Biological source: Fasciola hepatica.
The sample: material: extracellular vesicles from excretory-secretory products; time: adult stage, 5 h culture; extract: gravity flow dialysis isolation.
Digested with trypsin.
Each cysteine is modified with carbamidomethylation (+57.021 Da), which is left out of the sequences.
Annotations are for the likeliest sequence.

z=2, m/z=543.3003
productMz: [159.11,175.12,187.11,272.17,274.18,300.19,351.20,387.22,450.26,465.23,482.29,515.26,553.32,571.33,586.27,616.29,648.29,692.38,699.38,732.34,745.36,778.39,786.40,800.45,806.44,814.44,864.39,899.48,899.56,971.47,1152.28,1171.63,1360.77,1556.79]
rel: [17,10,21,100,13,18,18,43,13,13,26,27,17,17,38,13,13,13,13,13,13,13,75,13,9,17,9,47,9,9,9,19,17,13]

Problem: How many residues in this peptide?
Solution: It contains 10 residues.

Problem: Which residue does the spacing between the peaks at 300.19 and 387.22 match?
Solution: Spacing 87.03 -> serine (S), residue mass 87.03.

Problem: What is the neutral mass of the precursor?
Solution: The neutral mass is 1084.586 Da, from (m/z − 1.00728) × 2.

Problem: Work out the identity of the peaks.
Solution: 175.12: y1, 272.17: y2, 515.26: y4, 699.38: y6, 786.40: y7, 899.48: y8, 450.26: y8^2, 187.11: b2, 300.19: b3, 387.22: b4, 814.44: b8, 482.29: b5-H2O, 159.11: a2

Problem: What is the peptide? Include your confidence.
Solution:
1) SVISLAQDPR (near certain, 99%)